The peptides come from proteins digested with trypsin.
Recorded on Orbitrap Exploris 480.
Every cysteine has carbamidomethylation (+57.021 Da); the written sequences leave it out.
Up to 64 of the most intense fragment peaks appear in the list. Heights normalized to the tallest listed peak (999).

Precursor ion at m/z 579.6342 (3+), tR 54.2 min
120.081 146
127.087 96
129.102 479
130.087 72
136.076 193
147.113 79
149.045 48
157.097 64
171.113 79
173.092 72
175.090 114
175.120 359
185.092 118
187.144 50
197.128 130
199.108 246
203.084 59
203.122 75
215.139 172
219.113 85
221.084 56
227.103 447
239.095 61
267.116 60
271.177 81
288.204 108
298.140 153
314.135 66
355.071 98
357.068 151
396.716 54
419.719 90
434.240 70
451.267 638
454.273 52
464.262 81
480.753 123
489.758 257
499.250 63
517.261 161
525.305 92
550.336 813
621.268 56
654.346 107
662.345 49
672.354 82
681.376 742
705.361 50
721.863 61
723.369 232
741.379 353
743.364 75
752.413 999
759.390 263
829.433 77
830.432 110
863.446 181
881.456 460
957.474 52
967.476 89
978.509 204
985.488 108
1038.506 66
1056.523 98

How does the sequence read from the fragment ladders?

The precursor sits at m/z 579.6342 with charge 3+, so the neutral mass is 1735.881 Da.

The y series is read from the C-terminus and starts from water plus a proton (19.018):
y1 175.120: +156.102 = R
y2 288.204: +113.084 = L/I
y3 451.267: +163.063 = Y
y4 550.336: +99.069 = V
y5 681.376: +131.040 = M
y6 752.413: +71.037 = A
y7 881.456: +129.043 = E
y8 978.509: +97.053 = P
Delta (MH+ - last y): 758.38 = residues left unassigned

b ions in order from the N-terminus, measured from a proton (1.007):
b ion 672.354: +671.347 = residues left unassigned
b ion 759.390: +87.036 = S
b ion 985.488: +226.098 = perhaps E + P (order unknown)
b ion 1056.523: +71.035 = A

Combined: <671.347>SPEAMVYLR. These steps give only the mass of each gap. Any L could be I.

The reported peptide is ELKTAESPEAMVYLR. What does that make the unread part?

The gap of 671.347 is ELKTAE, calculated 671.349.
Total: 1735.881 Da calculated, 1735.881 Da from the precursor.

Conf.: very high, 99%
Fragment matches: y1+ 175.12; y2+ 288.20; y3+ 451.27; y4+ 550.34; y5+ 681.38; y6+ 752.41; y7+ 881.46; y8+ 978.51; y8++ 489.76; b6+ 672.35; b7+ 759.39; b9+ 985.49; b10+ 1056.52; y2-NH3+ 271.18; y3-NH3+ 434.24; y7-H2O+ 863.45; y8-H2O++ 480.75; b5-H2O+ 525.31; b6-H2O+ 654.35; b7-H2O+ 741.38; b8-H2O++ 419.72; b9-H2O+ 967.48; b10-H2O+ 1038.51; a2+ 215.14; int(SP-CO) 157.10; int(TA) 173.09; int(AM-CO) 175.09; int(SP) 185.09; int(PE-CO) 199.11; int(AM) 203.08; int(PE) 227.10; int(PEA) 298.14; int(ESP) 314.14; immonium Y 136.08